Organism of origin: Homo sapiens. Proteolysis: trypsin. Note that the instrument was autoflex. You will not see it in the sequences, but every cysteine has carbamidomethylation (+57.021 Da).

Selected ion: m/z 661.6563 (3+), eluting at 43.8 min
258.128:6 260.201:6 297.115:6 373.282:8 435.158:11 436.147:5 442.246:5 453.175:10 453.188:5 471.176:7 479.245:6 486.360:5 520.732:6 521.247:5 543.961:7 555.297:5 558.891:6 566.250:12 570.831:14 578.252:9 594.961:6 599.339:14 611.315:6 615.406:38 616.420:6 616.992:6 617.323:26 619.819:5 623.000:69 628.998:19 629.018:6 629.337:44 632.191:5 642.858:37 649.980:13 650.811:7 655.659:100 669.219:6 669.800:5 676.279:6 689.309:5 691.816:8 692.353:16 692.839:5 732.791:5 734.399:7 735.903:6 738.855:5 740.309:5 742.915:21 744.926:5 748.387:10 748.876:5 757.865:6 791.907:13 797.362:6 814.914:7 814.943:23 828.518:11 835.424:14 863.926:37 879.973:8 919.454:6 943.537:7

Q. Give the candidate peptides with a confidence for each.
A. QQGSSLSGS[Phospho]KDNVELILK (0.98)

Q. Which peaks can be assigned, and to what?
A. 260.201 [y2+], 297.115 [b3-NH3+], 373.282 [y3+], 471.176 [b5-NH3+], 486.360 [y4+], 520.732 [b10++], 570.831 [y10-H3PO4++], 599.339 [y11-H3PO4++], 611.315 [y10-NH3++], 615.406 [y5+], 619.819 [y10++], 628.998 [prec-H3PO4+++], 629.337 [prec-H3PO4+++ isotope], 642.858 [y12-H3PO4++], 655.659 [prec-H2O+++], 676.279 [b13-NH3++], 740.309 [b14-H2O++], 742.915 [y14-H3PO4++], 748.387 [y13++], 791.907 [y14++], 814.943 [y16-H3PO4++], 828.518 [y7+], 835.424 [y15++], 863.926 [y16++], 919.454 [y17-NH3++], 943.537 [y8+]